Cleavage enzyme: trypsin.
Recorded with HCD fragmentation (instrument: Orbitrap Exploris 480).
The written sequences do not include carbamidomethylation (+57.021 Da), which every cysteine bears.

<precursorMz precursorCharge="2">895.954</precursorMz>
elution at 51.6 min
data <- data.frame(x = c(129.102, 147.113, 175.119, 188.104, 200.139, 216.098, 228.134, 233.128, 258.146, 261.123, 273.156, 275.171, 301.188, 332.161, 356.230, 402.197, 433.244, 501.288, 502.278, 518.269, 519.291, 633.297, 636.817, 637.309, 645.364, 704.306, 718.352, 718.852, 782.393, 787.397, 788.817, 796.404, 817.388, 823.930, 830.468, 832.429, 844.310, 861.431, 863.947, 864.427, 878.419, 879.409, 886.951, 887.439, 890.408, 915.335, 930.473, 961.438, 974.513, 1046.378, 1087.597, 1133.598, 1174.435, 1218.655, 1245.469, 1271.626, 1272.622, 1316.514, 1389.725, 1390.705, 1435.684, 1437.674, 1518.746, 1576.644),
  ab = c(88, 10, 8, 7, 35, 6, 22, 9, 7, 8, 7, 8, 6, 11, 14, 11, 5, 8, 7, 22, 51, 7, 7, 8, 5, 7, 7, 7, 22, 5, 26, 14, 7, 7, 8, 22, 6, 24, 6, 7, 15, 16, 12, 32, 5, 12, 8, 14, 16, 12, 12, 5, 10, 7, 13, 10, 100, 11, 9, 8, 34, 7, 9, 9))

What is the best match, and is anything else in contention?
* SGKEGNMLLSEEQLQK (confidence 0.99)

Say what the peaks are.
* 129.102 = y(1)-H2O
* 147.113 = y(1)
* 258.146 = y(2)-NH3
* 273.156 = b(3)
* 275.171 = y(2)
* 402.197 = b(4)
* 645.364 = y(5)
* 704.306 = b(7)
* 817.388 = b(8)
* 823.930 = y(14)^2+
* 861.431 = y(7)
* 886.951 = p-H2O^2+
* 887.439 = p-NH3^2+
* 930.473 = b(9)
* 974.513 = y(8)
* 1087.597 = y(9)
* 1218.655 = y(10)
* 1389.725 = y(12)
* 1518.746 = y(13)

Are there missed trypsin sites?
The enzyme failed to cut after K3, giving a count of 1.

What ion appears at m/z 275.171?
Assignment for m/z 275.171: y(2), i.e. the last 2 residues (QK), charge 1+.

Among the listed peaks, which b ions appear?
b3, b4, b7, b8 and b9.